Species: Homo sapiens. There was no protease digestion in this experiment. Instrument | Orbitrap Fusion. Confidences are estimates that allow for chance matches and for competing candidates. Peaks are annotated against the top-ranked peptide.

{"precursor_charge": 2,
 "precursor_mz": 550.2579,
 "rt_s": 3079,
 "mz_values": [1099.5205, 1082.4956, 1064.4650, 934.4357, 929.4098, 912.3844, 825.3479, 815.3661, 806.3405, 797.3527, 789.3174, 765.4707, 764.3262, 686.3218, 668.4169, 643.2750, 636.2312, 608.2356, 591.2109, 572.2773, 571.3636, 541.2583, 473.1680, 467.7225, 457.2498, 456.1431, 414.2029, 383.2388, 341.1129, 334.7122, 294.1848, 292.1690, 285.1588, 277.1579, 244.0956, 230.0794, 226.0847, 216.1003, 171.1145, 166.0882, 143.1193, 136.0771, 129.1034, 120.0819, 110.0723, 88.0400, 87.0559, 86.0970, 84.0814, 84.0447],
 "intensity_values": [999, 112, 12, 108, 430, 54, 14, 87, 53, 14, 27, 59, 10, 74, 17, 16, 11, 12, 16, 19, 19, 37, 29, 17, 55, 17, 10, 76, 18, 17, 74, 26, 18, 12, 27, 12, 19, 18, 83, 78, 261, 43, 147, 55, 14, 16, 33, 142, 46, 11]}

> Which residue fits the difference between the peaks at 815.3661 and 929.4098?
The separation is 114.0437, consistent with asparagine (N) at residue mass 114.0429.

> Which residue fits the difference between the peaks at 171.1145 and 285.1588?
Peak-to-peak difference 114.0443; matches asparagine (N), residue mass 114.0429.

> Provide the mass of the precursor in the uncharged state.
(m/z − 1.00728) × 2 = 1098.501 Da.

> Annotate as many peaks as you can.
[(166.0882, "y(1) +F"), (294.1848, "y(2) +K"), (457.2498, "y(3) +Y"), (572.2773, "y(4) +D"), (686.3218, "y(5) +N"), (815.3661, "y(6) +E"), (929.4098, "y(7) +N"), (171.1145, "b(2) +GL"), (285.1588, "b(3) +N"), (414.2029, "b(4) +E"), (643.2750, "b(6) +ND"), (806.3405, "b(7) +Y"), (934.4357, "b(8) +K"), (467.7225, "b(8)++"), (277.1579, "y(2)-NH3"), (797.3527, "y(6)-H2O"), (912.3844, "y(7)-NH3"), (789.3174, "b(7)-NH3"), (143.1193, "a(2)"), (541.2583, "p-H2O++"), (1099.5205, "p"), (216.1003, "NE-CO internal"), (226.0847, "NE-H2O internal"), (230.0794, "ND internal"), (244.0956, "NE internal"), (292.1690, "YK internal"), (473.1680, "NEND internal"), (84.0447, "E-H2O immonium"), (84.0814, "K-NH3 immonium"), (86.0970, "L/I immonium"), (87.0559, "N immonium"), (88.0400, "D immonium"), (120.0819, "F immonium"), (136.0771, "Y immonium")]

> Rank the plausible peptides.
GLNENDYKF
Estimated confidence: very high, 99%
Also possible: none close

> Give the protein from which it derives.
Unconventional myosin-VI (MYO6, Q9UM54), residues 743 to 751.

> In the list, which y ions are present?
y1, y2, y3, y4, y5, y6 and y7.

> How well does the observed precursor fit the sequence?
The deviation from the calculated m/z of 550.2564 is +2.8 ppm.

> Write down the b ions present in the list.
b2, b3, b4, b6, b7 and b8.